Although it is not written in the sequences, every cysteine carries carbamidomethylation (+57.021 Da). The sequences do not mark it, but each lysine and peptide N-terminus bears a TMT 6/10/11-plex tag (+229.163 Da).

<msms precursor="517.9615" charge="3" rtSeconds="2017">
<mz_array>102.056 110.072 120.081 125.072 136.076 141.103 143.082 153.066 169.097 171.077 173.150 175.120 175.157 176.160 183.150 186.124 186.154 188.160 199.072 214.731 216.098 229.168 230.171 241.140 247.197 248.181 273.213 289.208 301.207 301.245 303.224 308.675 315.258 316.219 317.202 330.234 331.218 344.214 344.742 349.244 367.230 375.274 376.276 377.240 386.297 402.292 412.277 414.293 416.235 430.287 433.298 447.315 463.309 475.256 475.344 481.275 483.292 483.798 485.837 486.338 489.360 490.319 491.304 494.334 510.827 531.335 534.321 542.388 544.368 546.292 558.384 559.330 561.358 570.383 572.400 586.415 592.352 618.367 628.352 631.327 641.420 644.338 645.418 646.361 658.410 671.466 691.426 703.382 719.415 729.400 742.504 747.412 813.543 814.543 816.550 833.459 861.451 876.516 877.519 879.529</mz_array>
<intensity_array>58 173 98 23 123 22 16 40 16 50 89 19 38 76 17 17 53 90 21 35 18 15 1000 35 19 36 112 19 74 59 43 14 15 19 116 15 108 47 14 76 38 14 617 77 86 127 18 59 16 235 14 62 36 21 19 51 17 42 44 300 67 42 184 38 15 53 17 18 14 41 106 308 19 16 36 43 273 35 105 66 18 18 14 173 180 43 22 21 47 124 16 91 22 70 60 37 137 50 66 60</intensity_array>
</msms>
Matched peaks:
tag ion 230.171
y(1) 376.276
b(3) 559.330
y(3) 592.352
b(2) 430.287
y(2) 491.304
b(4) 646.361
b(6) 861.451
a(2) 402.292
b(5)-H2O 729.400
b(1) 317.202
b(4)-H2O 628.352
b(5) 747.412
imm E 102.056
a(3) 531.335
a(5) 719.415
a(6) 833.459
a(4) 618.367
y(4) 691.426
a(1) 289.208
b(2)-H2O 412.277
Match: SLESTNVTDK
Estimated probability: 0.99
Modified residues: only the fixed ones; Chemical formula: C60[13C]8H116N14[15N]2O24; Monoisotopic mass: 1550.8557 Da; Mass error: +4.5 ppm; Share of listed intensity explained: 50%; Bonds covered: 9 of 9; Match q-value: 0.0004; Protein: Cysteine and glycine-rich protein 3 (Csrp3, P50462); Neutral mass: 1550.863 Da; Order not fixed by the main ion series: none

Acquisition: In terms of species, the sample is from Mus musculus. Sample details: material: skeletal muscle. The peptides result from digestion with trypsin. Mass spectrometer: Q Exactive HF.